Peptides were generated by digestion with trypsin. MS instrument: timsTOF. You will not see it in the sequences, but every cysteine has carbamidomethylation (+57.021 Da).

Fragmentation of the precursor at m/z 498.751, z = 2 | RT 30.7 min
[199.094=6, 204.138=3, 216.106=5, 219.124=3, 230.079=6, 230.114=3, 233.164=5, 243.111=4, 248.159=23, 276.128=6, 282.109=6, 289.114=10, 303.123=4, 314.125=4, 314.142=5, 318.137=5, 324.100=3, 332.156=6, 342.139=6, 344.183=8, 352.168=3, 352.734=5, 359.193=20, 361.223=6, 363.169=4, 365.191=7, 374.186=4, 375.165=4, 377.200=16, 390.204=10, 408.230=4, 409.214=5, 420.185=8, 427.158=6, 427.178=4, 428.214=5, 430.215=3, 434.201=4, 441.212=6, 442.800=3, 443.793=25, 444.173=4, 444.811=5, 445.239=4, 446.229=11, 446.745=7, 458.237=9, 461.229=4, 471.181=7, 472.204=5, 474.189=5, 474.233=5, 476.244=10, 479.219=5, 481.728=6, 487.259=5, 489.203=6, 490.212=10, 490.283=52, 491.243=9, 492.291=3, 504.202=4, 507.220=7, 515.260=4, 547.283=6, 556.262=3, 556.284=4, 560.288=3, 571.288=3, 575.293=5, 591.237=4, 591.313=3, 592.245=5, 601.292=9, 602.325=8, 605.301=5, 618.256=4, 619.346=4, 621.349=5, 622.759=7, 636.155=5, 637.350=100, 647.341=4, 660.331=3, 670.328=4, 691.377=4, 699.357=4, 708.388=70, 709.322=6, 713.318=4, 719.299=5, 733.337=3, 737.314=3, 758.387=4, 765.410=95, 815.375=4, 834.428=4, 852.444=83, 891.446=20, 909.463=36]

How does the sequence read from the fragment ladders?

Precursor m/z 498.751 at 2+ works out to 995.487 Da neutral mass.

Here is the y series, read from the C-terminus and starting from water plus a proton (19.018):
y2 248.159: +229.141 = a gap that could be K + T
y3 377.200: +129.041 = E
y4 490.283: +113.083 = L/I
y5 637.350: +147.067 = F
y6 708.388: +71.038 = A
y7 765.410: +57.022 = G
y8 852.444: +87.034 = S
y9 909.463: +57.019 = G
Step from the last y ion to MH+: 87.03 = S

b series from the N-terminal end, starting value H+ (1.007):
b? 289.114: +288.107 = a gap that could be C(+57.02) + K, or C(+57.02) + Q
b? 507.220: +218.106 = a gap that could be A + F

Result: SGSGAFLE[gap 229.141], incomplete where a mass is shown. Each L may be isoleucine.

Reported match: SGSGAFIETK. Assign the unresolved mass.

- TK: calculated 229.143, observed 229.141
Total: 995.492 Da calculated, 995.487 Da from the precursor.

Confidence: very strong, 99%
Ions assigned:
mz,ion
637.350,y5
765.410,y7
852.444,y8
708.388,y6
490.283,y4
909.463,y9
248.159,y2
891.446,y9-18
359.193,y3-18
377.200,y3
446.229,y9-18(2+)
289.114,b4
507.220,b6
489.203,b6-18
342.139,b5-18
479.219,a6
619.346,y5-18
834.428,y8-18